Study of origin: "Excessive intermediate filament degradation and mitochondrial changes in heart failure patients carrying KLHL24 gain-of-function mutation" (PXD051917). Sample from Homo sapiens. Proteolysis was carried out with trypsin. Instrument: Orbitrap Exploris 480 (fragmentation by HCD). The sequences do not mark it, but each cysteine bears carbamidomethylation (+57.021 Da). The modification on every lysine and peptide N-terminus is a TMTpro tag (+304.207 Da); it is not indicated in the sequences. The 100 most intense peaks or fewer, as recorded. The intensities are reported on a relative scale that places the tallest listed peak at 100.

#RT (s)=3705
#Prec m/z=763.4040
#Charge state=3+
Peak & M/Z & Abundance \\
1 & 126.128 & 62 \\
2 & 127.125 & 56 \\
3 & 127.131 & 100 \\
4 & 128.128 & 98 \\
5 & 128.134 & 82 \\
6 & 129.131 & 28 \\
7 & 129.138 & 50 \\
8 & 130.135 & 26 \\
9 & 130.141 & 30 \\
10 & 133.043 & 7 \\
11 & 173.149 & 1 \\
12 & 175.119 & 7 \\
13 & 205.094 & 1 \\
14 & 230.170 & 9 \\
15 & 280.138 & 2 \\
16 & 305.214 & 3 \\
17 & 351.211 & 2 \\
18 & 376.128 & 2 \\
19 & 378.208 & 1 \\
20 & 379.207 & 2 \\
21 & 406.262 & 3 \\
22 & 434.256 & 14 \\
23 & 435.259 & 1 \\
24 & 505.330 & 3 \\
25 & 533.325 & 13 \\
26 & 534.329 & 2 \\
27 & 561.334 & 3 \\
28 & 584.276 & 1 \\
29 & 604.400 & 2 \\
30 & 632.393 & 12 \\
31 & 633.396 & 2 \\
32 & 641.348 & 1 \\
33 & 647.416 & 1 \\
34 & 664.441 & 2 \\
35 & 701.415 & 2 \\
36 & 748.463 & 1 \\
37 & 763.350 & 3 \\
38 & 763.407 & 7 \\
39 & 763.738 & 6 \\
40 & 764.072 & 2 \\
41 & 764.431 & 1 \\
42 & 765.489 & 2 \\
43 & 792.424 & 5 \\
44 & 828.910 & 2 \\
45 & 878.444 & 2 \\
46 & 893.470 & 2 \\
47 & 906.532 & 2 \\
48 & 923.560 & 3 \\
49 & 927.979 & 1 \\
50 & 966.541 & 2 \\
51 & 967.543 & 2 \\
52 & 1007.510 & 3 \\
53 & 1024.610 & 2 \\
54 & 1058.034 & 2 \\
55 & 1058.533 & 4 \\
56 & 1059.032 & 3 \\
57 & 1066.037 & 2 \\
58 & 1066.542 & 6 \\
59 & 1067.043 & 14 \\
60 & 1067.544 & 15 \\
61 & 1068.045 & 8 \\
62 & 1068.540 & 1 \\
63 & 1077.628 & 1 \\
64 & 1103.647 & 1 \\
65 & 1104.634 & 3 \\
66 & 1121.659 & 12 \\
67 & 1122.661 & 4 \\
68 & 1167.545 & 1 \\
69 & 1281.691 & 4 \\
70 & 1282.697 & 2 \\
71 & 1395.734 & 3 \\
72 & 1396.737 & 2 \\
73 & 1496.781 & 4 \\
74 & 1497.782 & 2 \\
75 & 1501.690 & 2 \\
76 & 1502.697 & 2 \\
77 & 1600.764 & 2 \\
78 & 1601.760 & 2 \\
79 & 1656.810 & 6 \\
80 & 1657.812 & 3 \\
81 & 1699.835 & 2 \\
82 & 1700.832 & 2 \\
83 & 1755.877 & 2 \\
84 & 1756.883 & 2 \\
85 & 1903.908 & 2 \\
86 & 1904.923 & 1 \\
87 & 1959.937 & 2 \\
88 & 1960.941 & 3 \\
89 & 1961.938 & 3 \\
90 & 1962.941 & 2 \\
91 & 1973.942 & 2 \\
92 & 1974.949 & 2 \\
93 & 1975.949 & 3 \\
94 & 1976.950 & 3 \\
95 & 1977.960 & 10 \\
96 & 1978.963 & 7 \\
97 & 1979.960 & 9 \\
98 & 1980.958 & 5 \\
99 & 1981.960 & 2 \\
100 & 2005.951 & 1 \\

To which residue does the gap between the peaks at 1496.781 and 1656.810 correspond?
Subtraction gives 160.029, which matches the residue mass of cysteine (C) with carbamidomethylation (160.031).

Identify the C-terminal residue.
R = arginine.

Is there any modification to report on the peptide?
No reportable modification.

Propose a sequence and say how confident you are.
EVVCTNCPTGTTGKR
Estimated confidence: near certain

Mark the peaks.
175.119 = y1; 664.441 = y3; 765.489 = y4; 923.560 = y6; 1024.610 = y7; 1121.659 = y8; 561.334 = y8^2+; 1281.691 = y9; 641.348 = y9^2+; 1395.734 = y10; 1496.781 = y11; 1656.810 = y12; 828.910 = y12^2+; 1755.877 = y13; 878.444 = y13^2+; 927.979 = y14^2+; 434.256 = b1; 533.325 = b2; 632.393 = b3; 792.424 = b4; 893.470 = b5; 1007.510 = b6; 1167.545 = b7; 647.416 = y3-NH3; 748.463 = y4-NH3; 906.532 = y6-NH3; 1103.647 = y8-H2O; 1104.634 = y8-NH3; 406.262 = a1; 505.330 = a2; 604.400 = a3; 764.431 = a4; 763.407 = precursor^3+; 376.128 = internal CTN; 133.043 = immonium C(cam); 305.214 = whole tag; 126.128 = reporter ion; 127.125 = reporter ion; 127.131 = reporter ion; 128.128 = reporter ion; 128.134 = reporter ion; 129.131 = reporter ion; 129.138 = reporter ion; 130.135 = reporter ion; 130.141 = reporter ion; 435.259 = b1 isotope; 534.329 = b2 isotope; 633.396 = b3 isotope; 763.738 = precursor^3+ isotope; 764.072 = precursor^3+ 2nd isotope; 1122.661 = y8 isotope; 1282.697 = y9 isotope; 1396.737 = y10 isotope; 1497.782 = y11 isotope; 1657.812 = y12 isotope; 1756.883 = y13 isotope

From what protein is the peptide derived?
Laminin subunit gamma-1 (LAMC1, P11047), residues 789 to 803.

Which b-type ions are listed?
b1, b2, b3, b4, b5, b6 and b7.

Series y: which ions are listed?
y1, y3, y4, y6, y7, y8, y9, y10, y11, y12, y13 and y14.